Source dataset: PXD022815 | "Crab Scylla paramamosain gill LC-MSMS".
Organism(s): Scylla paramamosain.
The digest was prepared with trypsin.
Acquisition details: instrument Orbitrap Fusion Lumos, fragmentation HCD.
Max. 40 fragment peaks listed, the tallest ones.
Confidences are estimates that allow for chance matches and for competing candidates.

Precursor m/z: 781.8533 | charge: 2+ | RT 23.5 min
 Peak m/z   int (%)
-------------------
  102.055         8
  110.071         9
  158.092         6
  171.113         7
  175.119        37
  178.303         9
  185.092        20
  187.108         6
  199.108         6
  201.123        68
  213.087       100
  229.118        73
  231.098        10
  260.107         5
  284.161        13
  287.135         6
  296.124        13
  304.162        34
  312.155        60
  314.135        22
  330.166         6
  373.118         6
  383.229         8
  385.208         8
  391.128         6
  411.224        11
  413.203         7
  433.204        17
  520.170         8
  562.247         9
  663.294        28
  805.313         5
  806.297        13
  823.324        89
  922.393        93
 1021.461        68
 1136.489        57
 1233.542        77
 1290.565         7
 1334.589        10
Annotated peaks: 175.12: y1; 304.16: y2; 433.20: y3; 562.25: y4; 663.29: y5; 823.32: y6; 922.39: y7; 1021.46: y8; 1136.49: y9; 1233.54: y10; 1334.59: y11; 229.12: b2; 330.17: b3; 158.09: y1-NH3; 287.14: y2-NH3; 805.31: y6-H2O; 806.30: y6-NH3; 312.16: b3-H2O; 201.12: a2; 171.11: internal TP-CO; 185.09: internal PD-CO; 199.11: internal TP; 213.09: internal PD; 231.10: internal ET; 260.11: internal VC[Carbamidomethyl]; 296.12: internal TPD-H2O; 314.14: internal TPD; 373.12: internal C[Carbamidomethyl]TE-H2O; 391.13: internal C[Carbamidomethyl]TE; 411.22: internal PDVV; 413.20: internal TPDV; 520.17: internal C[Carbamidomethyl]TEE; 102.06: imm E
Candidates:
  VETPDVVC[Carbamidomethyl]TEEER (99%)
Molecular formula: C63H103N17O27S
Explained intensity: 94%
Bond coverage: 11 of 12